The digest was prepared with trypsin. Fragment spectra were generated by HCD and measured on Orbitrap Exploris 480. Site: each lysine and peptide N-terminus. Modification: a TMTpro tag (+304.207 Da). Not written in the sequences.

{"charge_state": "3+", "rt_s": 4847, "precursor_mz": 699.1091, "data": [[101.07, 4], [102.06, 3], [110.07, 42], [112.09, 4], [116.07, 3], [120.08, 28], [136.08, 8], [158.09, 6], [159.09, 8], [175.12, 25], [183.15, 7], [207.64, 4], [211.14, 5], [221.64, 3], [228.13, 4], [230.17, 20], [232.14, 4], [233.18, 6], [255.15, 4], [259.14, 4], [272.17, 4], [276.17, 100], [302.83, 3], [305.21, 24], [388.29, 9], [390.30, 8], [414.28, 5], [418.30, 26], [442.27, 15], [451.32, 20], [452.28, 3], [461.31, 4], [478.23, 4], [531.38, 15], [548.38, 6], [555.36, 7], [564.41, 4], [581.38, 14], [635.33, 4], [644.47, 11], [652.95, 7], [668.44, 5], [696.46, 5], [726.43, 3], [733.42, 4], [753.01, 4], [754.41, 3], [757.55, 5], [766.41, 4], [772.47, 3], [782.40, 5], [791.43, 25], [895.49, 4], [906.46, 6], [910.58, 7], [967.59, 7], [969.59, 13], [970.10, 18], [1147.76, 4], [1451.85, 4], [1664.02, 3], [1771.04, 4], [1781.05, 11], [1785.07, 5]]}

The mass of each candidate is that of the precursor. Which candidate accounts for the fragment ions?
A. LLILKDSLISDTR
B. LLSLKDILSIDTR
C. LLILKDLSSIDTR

LLILKDSLISDTR, choice A. Matching the b and y ions to the spectrum gives 15 for A, 7 for B and 13 for C.

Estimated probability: 99%
Marked peaks:
175.12  y1 +R
276.17  y2 +T
478.23  y4 +SD
791.43  y7 +SLI
906.46  y8 +D
1451.85  y10 +LK
726.43  y10²⁺
418.30  b1 +L
531.38  b2 +L
644.47  b3 +I
757.55  b4 +L
652.95  b6²⁺ +KD
696.46  b7²⁺ +S
753.01  b8²⁺ +L
910.58  b11²⁺ +ISD
158.09  y1-NH3
259.14  y2-NH3
390.30  a1
112.09  Imm-R-NH3
305.21  intact tag